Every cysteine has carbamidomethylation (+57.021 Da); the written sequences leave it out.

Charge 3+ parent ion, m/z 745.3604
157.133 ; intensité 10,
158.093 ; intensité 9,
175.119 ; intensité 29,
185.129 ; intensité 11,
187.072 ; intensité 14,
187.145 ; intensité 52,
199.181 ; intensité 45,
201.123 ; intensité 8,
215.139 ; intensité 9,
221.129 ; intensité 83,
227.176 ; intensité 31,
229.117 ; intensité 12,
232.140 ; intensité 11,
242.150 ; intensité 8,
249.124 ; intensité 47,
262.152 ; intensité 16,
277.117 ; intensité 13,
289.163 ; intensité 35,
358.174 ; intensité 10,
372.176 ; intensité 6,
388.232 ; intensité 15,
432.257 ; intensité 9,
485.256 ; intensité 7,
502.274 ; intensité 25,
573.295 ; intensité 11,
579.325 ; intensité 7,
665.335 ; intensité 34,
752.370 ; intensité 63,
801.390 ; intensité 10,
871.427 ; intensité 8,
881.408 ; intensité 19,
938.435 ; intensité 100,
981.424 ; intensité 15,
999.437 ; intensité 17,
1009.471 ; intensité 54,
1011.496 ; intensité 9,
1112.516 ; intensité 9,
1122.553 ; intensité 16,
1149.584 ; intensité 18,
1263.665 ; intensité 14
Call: TFFSQTTDALLAGESYNVGGR
Estimated probability: 99%
Also possible: -
Modified residues: none
Molecular formula: C98H148N26O34
Monoisotopic mass: 2233.0651 Da
Mass error: -2.6 ppm
Intensity explained: 76%
Bonds covered: 13 of 20
From protein: Linoleate diol synthase (SMACR_09193, A0A8S9A3N1)
Precursor neutral mass: 2233.059 Da
Peak annotations:
ion	m/z
y9	938.435
a2	221.129
y7	752.370
y10	1009.471
b2	249.124
internal LL-CO	199.181
y3	289.163
y6	665.335
internal LL	227.176
y1	175.119
y5	502.274
y8	881.408
b9	999.437
y11	1122.553
b9-H2O	981.424
y4	388.232
internal DA	187.072
internal AL	185.129
y2	232.140
internal AL-CO	157.133
b10	1112.516
y1-NH3	158.093
internal LAG	242.150

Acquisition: organism=Sordaria macrospora. The sample: material: mycelium, biotin affinity-enriched proteins; medium: Biomalt maize medium. enzyme=trypsin. MS/MS acquired on Q Exactive HF. These are deconvoluted peaks, so an ion of higher charge, the precursor included, can appear at its 1+ m/z.